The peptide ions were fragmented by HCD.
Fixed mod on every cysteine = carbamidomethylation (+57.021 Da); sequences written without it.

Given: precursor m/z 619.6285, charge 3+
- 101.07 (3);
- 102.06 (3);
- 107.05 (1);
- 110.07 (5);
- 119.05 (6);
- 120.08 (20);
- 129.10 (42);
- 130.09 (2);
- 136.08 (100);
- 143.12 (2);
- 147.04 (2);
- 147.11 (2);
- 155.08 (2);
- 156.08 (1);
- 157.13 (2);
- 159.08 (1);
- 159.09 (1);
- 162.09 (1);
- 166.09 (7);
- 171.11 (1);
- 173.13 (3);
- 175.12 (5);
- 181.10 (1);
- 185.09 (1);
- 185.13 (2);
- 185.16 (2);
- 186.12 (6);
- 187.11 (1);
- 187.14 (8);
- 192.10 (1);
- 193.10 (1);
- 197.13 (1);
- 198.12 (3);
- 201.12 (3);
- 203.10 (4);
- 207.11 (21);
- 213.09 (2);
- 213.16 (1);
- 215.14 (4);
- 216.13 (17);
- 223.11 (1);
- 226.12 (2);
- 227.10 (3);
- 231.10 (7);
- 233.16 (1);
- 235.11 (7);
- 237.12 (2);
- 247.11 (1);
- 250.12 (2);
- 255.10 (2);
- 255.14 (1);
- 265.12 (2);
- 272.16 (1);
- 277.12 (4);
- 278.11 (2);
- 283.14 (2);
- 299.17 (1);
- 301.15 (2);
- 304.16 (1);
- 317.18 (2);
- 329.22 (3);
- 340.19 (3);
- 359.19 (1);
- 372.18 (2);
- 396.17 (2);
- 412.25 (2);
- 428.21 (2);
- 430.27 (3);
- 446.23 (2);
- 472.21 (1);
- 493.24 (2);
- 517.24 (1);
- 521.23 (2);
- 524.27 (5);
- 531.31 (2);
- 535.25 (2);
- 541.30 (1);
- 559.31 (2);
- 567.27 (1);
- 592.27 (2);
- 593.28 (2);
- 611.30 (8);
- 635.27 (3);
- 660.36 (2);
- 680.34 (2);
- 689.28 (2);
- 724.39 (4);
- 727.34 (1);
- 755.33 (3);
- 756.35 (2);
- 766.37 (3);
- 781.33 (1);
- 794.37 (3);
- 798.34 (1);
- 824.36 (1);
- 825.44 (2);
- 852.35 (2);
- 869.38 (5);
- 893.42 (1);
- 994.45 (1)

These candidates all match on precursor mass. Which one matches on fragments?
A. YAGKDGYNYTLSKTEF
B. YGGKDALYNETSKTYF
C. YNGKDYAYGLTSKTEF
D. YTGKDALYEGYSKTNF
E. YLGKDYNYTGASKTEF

Choice A, YAGKDGYNYTLSKTEF. Matched b and y ions stand at 11 for A, 4 for B, 6 for C, 5 for D and 4 for E.

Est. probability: 0.99
Ions assigned: 102.06 -> immonium E, 120.08 -> immonium F, 136.08 -> immonium Y, 166.09 -> y1, 173.13 -> internal-LS-CO, 186.12 -> internal-GK, 187.14 -> internal-TL-CO, 197.13 -> internal-TL-H2O, 198.12 -> internal-SK-H2O, 201.12 -> internal-LS, 203.10 -> internal-TE-CO, 207.11 -> a2, 213.09 -> internal-TE-H2O, 215.14 -> internal-TL, 216.13 -> internal-SK, 231.10 -> internal-TE, 235.11 -> b2, 237.12 -> internal-YT-CO, 247.11 -> internal-YT-H2O, 250.12 -> internal-YN-CO, 265.12 -> internal-YT, 277.12 -> y2-H2O, 278.11 -> internal-YN, 299.17 -> internal-SKT-H2O, 301.15 -> internal-GKD, 317.18 -> internal-SKT, 329.22 -> internal-LSK, 359.19 -> internal-KTE, 372.18 -> internal-AGKD, 396.17 -> y3, 430.27 -> internal-TLSK, 446.23 -> internal-SKTE, 517.24 -> b5-H2O, 524.27 -> y4, 535.25 -> b5, 592.27 -> b6, 611.30 -> y5, 724.39 -> y6, 727.34 -> a7, 755.33 -> b7, 825.44 -> y7, 852.35 -> b8-NH3, 869.38 -> b8